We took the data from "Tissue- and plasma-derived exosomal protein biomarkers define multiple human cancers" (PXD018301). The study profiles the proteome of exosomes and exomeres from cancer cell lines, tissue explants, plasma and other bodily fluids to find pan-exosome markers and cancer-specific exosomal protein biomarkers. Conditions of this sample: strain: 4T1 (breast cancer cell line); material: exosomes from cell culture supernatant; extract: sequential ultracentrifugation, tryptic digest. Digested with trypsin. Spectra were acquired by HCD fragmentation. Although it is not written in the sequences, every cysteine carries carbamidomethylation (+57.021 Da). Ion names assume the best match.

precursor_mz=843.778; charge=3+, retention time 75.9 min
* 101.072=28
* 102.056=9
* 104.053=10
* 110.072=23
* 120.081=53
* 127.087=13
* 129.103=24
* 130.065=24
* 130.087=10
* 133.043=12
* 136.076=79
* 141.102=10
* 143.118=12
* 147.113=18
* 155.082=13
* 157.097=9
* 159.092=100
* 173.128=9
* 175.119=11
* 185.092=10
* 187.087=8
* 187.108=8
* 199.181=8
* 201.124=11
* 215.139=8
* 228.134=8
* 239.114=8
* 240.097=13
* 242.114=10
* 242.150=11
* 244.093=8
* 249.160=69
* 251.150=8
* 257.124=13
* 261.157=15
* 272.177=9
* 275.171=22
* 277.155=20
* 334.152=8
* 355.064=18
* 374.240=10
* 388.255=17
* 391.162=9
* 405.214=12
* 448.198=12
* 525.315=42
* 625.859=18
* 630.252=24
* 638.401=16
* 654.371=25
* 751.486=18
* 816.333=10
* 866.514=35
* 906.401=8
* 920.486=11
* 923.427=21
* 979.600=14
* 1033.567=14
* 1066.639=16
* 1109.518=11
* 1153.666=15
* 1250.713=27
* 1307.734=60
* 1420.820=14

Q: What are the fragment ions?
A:
m/z 147.113: y1+ +K
m/z 275.171: y3+ +GA
m/z 388.255: y4+ +L
m/z 525.315: y5+ +H
m/z 638.401: y6+ +I
m/z 751.486: y7+ +L
m/z 866.514: y8+ +D
m/z 979.600: y9+ +I
m/z 1066.639: y10+ +S
m/z 1153.666: y11+ +S
m/z 1250.713: y12+ +P
m/z 625.859: y12++
m/z 1307.734: y13+ +G
m/z 654.371: y13++
m/z 1420.820: y14+ +I
m/z 277.155: b2+ +YI
m/z 405.214: b3+ +Q
m/z 923.427: b7+
m/z 1109.518: b8+ +W
m/z 129.103: y1-H2O+
m/z 130.087: y1-NH3+
m/z 201.124: y2-NH3+
m/z 906.401: b7-NH3+
m/z 249.160: a2+
m/z 127.087: internal GP-CO
m/z 155.082: internal GP
m/z 157.097: internal PS-CO
m/z 185.092: internal PS
m/z 242.114: internal GPS
m/z 242.150: internal IQ
m/z 244.093: internal EN
m/z 251.150: internal IH
m/z 257.124: internal QQ
m/z 391.162: internal ENF
m/z 448.198: internal NFW
m/z 101.072: immonium Q
m/z 102.056: immonium E
m/z 110.072: immonium H
m/z 120.081: immonium F
m/z 136.076: immonium Y
m/z 159.092: immonium W

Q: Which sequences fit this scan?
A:
1) YIQQENFWIGPSSIDLIHLGAK [secure, 99%]